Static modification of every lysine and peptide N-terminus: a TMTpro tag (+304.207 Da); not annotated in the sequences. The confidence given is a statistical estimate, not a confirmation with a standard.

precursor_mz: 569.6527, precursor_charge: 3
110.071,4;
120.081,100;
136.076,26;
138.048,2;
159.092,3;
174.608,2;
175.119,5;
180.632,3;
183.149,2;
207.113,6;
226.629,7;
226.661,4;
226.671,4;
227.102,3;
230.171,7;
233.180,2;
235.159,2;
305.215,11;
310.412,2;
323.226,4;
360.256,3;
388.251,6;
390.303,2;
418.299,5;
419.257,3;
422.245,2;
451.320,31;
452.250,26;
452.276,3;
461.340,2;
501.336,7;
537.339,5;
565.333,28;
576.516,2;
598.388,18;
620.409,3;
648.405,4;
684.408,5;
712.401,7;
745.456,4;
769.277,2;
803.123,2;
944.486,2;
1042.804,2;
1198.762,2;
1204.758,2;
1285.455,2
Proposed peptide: M(+15.99)LFYSFFK - secure, 99%
Modifications: oxidation on M1
Chemical formula: C72[13C]14H125N11[15N]4O18S
Bonds covered: 6 of 7
Species: Homo sapiens
Neutral mass: 1705.936 Da
Marked peaks: 120.081 (immonium F) | 136.076 (immonium Y) | 305.215 (intact tag) | 451.320 (y1) | 452.250 (b1) | 501.336 (b2-CH4SO) | 537.339 (a2) | 565.333 (b2) | 598.388 (y2) | 648.405 (b3-CH4SO) | 684.408 (a3) | 712.401 (b3) | 745.456 (y3) | 944.486 (b5-H2O)

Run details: Sampled organism(s): Homo sapiens. The sample: strain: LNCaP; material: nuclear lysate. Protease used: trypsin. Acquisition: HCD on Orbitrap Exploris 480.